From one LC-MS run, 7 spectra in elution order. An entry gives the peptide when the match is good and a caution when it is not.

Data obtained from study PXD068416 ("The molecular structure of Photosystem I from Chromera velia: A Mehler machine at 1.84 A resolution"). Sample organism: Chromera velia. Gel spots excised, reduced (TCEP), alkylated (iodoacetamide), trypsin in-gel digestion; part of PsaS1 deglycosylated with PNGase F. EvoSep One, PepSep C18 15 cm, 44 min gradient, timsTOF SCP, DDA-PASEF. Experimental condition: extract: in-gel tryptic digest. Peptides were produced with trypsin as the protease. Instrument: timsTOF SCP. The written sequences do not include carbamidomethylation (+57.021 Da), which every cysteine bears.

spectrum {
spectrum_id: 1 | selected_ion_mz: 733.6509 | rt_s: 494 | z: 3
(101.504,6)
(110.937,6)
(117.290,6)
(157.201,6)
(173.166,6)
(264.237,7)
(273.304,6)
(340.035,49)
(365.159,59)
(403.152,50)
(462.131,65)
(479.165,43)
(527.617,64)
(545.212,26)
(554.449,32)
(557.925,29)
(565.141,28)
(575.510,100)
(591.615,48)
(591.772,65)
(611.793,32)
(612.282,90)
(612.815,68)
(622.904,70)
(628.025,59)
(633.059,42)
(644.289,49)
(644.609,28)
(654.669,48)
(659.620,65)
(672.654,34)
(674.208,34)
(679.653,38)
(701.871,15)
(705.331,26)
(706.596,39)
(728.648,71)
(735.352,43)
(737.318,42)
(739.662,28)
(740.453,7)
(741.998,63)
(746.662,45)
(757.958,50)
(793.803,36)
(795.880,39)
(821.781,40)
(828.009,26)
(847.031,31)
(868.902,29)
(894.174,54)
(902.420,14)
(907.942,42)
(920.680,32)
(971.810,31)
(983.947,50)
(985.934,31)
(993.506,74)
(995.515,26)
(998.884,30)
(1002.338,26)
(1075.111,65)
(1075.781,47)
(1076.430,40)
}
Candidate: unknown

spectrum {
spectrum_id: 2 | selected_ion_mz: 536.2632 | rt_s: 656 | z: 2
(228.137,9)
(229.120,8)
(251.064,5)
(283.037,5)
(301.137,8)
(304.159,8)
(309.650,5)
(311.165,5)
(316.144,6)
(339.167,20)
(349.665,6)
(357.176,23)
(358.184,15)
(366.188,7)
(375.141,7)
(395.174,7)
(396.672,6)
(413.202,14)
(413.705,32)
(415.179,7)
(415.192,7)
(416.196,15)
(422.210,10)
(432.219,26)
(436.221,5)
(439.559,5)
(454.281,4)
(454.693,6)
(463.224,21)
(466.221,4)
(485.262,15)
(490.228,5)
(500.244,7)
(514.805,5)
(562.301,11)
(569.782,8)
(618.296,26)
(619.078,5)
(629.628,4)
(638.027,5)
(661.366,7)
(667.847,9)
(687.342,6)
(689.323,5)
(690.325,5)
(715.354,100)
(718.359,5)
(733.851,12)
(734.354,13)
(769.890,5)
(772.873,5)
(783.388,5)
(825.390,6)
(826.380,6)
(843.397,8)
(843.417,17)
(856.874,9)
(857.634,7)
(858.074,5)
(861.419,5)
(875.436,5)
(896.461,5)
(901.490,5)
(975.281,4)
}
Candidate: EVQPWQER
Match confidence: 0.80
Next best: none close
Fragment ions:
228.137,int(VQ)
229.120,b2
301.137,y4-NH3++
304.159,y2
309.650,y4++
339.167,b3-H2O
349.665,y5-NH3++
357.176,b3
358.184,y5++
413.202,y6-H2O++
415.192,y3-NH3
422.210,y6++
432.219,y3
436.221,b4-H2O
463.224,y7-NH3++
618.296,y4
715.354,y5
825.390,y6-H2O
826.380,y6-NH3
843.417,y6

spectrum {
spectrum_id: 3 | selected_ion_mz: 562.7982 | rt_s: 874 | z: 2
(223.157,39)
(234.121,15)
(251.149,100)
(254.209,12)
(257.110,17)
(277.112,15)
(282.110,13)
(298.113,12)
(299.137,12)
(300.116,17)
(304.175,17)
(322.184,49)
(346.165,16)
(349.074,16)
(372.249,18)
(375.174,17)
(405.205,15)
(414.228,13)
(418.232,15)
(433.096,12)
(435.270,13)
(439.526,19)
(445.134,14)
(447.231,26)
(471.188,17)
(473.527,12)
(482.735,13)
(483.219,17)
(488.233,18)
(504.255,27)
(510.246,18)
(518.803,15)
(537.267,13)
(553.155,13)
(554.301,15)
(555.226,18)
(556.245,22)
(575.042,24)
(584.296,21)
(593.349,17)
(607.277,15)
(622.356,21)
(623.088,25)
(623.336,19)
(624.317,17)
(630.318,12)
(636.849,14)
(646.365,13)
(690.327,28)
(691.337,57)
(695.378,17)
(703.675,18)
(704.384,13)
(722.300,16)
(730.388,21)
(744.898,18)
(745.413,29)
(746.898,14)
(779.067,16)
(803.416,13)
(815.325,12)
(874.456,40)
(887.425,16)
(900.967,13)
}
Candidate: HLALWGGTNR
Match confidence: 0.80
Next best: none close
Fragment ions:
223.157,a2
251.149,b2
304.175,b3-H2O
322.184,b3
435.270,b4
447.231,y4
504.255,y5
690.327,y6
803.416,y7
874.456,y8

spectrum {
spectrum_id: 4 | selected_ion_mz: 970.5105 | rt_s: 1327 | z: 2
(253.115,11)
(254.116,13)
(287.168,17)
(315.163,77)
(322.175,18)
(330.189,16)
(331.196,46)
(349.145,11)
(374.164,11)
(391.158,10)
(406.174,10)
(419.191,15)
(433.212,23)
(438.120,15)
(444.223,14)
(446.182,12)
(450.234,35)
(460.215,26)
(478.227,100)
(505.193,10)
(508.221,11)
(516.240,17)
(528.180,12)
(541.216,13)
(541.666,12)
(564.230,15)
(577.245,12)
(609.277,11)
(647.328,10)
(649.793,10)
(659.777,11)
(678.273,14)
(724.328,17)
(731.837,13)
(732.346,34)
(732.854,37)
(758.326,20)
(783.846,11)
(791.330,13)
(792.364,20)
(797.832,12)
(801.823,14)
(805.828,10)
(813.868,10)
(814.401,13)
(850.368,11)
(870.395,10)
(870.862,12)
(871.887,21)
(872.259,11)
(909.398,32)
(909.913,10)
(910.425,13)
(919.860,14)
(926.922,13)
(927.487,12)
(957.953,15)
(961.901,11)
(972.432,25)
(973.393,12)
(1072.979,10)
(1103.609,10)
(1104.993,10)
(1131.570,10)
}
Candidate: not identified

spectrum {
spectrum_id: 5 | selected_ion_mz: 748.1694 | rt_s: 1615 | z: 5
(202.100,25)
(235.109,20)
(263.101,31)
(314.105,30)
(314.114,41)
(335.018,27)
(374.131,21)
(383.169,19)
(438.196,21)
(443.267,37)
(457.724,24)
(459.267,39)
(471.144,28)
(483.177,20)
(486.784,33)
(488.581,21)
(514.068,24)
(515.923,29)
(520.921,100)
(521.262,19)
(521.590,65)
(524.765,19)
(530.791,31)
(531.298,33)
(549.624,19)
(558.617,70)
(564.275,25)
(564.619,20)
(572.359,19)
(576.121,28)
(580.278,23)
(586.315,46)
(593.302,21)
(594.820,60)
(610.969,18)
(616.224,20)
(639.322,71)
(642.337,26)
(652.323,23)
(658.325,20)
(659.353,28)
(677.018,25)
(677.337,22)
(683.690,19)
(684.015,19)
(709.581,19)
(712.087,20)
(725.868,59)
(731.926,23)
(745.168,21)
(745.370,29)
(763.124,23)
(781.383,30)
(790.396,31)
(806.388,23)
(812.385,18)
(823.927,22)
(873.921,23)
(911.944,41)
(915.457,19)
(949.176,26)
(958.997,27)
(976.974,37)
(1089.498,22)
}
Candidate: M[+15.9949]RLEKEIETYHNLLEGGQEDFESSGAGKIGLGGR
Match confidence: 0.90
Next best: none close
Bonds covered: 12 of 33
Fragment ions:
443.267,y10++
459.267,y5
486.784,y11++
520.921,b12+++
558.617,b13+++
572.359,y6
586.315,y13-NH3++
594.820,y13++
639.322,b15+++
658.325,b16+++
659.353,y14-H2O++
677.337,b17+++
725.868,y15++
781.383,y16-H2O++
790.396,y16++
873.921,y18-H2O++

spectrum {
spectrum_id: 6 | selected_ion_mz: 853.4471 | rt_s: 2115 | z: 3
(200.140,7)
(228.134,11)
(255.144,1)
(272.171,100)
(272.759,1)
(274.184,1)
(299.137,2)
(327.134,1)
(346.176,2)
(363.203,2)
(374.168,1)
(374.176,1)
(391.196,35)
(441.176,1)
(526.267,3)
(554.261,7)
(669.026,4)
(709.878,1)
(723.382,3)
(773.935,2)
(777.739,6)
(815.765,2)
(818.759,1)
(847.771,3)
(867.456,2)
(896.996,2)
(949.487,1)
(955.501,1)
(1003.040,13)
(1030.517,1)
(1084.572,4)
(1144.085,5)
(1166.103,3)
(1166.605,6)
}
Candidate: NIYYPDFVKLFYPLNQRDPR
Match confidence: 0.90
Next best: none close
Bonds covered: 7 of 19
Fragment ions:
200.140,a2
228.134,b2
255.144,y2-NH3
272.171,y2
299.137,int(YY-CO)
327.134,int(YY)
363.203,a3
374.168,b3-NH3
391.196,b3
526.267,y4-NH3
554.261,b4
709.878,y11++
723.382,y17+++
773.935,y12++
777.739,y18+++
847.771,parent-NH3+++
896.996,y14++
1003.040,y16++
1084.572,y17++
1144.085,b18++
1166.103,y18++
1166.605,y18++ isotope

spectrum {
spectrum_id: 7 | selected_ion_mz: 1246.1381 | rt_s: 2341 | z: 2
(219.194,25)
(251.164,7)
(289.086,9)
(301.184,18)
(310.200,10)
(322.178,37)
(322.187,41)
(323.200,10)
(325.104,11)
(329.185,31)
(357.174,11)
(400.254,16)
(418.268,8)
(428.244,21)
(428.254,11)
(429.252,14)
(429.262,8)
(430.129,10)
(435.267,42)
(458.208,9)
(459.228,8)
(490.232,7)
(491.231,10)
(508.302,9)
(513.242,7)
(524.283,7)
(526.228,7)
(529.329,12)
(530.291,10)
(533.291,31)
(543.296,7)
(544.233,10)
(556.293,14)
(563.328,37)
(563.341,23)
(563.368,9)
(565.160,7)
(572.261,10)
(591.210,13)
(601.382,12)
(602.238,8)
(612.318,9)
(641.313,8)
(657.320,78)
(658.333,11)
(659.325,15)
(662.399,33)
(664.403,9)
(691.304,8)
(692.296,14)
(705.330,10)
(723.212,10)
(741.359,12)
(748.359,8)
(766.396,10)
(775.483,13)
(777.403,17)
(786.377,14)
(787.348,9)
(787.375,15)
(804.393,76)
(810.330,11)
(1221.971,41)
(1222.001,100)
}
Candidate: LSQVNDFPSTMPEGNVIVQIFR
Match confidence: 0.90
Next best: none close
Bonds covered: 9 of 21
Fragment ions:
301.184,a3
322.187,y2
329.185,b3
400.254,a4
428.254,b4
435.267,y3
524.283,b5-H2O
563.328,y4
657.320,b6
662.399,y5
775.483,y6
786.377,b7-H2O
787.375,b7-NH3
804.393,b7